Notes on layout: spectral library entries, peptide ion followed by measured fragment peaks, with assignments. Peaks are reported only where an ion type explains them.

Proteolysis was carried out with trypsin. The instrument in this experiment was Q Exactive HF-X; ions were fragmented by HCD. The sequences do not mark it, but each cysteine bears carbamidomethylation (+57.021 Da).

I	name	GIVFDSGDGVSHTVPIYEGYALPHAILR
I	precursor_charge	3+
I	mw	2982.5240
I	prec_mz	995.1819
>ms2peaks
211.144 : 9 <int. PI>
219.149 : 4 <int. VF-CO>
247.144 : 3 <int. VF>
270.181 : 29 <b3>
288.204 : 5 <y2>
292.128 : 3 <int. GYA>
293.113 : 4 <int. YE>
305.195 : 6 <y5²⁺>
350.135 : 8 <int. FDS>
353.721 : 16 <y6²⁺>
362.172 : 7 <int. VFD>
374.207 : 6 <int. PIY>
401.286 : 4 <y3>
472.324 : 7 <y4>
503.251 : 7 <int. PIYE>
532.278 : 3 <b5>
555.821 : 3 <y10²⁺>
560.272 : 6 <int. PIYEG>
609.384 : 6 <y5>
620.338 : 2 <y11²⁺>
689.407 : 2 <y6-NH3>
701.879 : 5 <y12²⁺>
706.437 : 100 <y6>
723.332 : 3 <int. PIYEGY>
806.947 : 12 <y14²⁺>
819.521 : 25 <y7>
890.559 : 36 <y8>
947.444 : 2 <b10>
975.540 : 4 <y17²⁺>
1019.043 : 4 <y18²⁺>
1053.620 : 12 <y9>
1097.094 : 6 <y20²⁺>
1110.642 : 42 <y10>
1171.533 : 3 <b12>
1183.118 : 4 <y22²⁺>
1221.662 : 2 <y11-H2O>
1226.640 : 10 <y23²⁺>
1239.686 : 24 <y11>
1254.568 : 3 <b13-H2O>
1272.577 : 7 <b13>
1275.134 : 3 <y24-H2O²⁺>
1284.155 : 13 <y24²⁺>
1348.677 : 4 <b26²⁺>
1349.162 : 4 <y25-NH3²⁺>
1353.646 : 10 <b14-H2O>
1357.669 : 19 <y25²⁺>
1371.654 : 25 <b14>
1402.752 : 23 <y12>
1515.845 : 4 <y13>
1581.800 : 8 <b16>
1612.886 : 55 <y14>
1711.959 : 7 <y15>
1813.023 : 4 <y16>
Assignment confidence: almost certain

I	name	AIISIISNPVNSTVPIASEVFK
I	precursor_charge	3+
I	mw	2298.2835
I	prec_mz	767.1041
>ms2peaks
173.129 : 4 <int. IS-CO>
183.149 : 13 <int. PI-CO>
185.128 : 26 <b2>
197.128 : 5 <y3²⁺>
201.123 : 10 <int. IS>
202.081 : 4 <int. SN>
211.144 : 7 <int. PI>
217.080 : 3 <int. SE>
277.154 : 6 <y2-NH3>
282.180 : 5 <int. PIA>
294.181 : 5 <y2>
296.196 : 6 <int. IIS-H2O>
298.213 : 11 <b3>
299.132 : 3 <int. SNP>
311.169 : 11 <int. NPV>
314.209 : 3 <int. IIS>
367.232 : 28 <b4-H2O>
385.243 : 13 <b4>
393.247 : 5 <y3>
398.203 : 4 <int. SNPV>
445.750 : 19 <y8²⁺>
480.315 : 18 <b5-H2O>
498.254 : 10 <int. PIASE>
498.327 : 10 <b5>
597.321 : 12 <int. PIASEV>
609.322 : 5 <y5>
611.412 : 6 <b6>
680.356 : 18 <y6>
744.400 : 7 <y14²⁺>
793.441 : 6 <y7>
794.475 : 7 <b8-H2O>
812.484 : 4 <b8>
872.487 : 4 <y8-H2O>
890.498 : 100 <y8>
989.562 : 8 <y9>
1090.609 : 7 <y10>
1177.636 : 4 <y11>
1291.690 : 15 <y12>
1487.791 : 4 <y14>
Assignment confidence: almost certain

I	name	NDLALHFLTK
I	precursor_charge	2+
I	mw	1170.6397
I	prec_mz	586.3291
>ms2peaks
84.081 : 16 <K-NH3 immonium>
86.097 : 100 <L/I immonium>
87.056 : 6 <a1>
110.072 : 14 <H immonium>
120.081 : 36 <F immonium>
129.102 : 18 <y1-H2O>
130.086 : 9 <y1-NH3>
147.113 : 18 <y1>
201.124 : 29 <int. DL-CO>
202.083 : 7 <a2>
215.140 : 7 <int. LT>
229.119 : 17 <int. DL>
230.076 : 28 <b2>
233.164 : 8 <int. FL-CO>
248.161 : 7 <y2>
261.161 : 5 <int. FL>
343.161 : 14 <b3>
398.220 : 4 <int. LHF>
508.314 : 9 <y4>
645.367 : 10 <y5>
758.457 : 9 <y6>
829.490 : 13 <y7>
942.579 : 6 <y8>
Assignment confidence: almost certain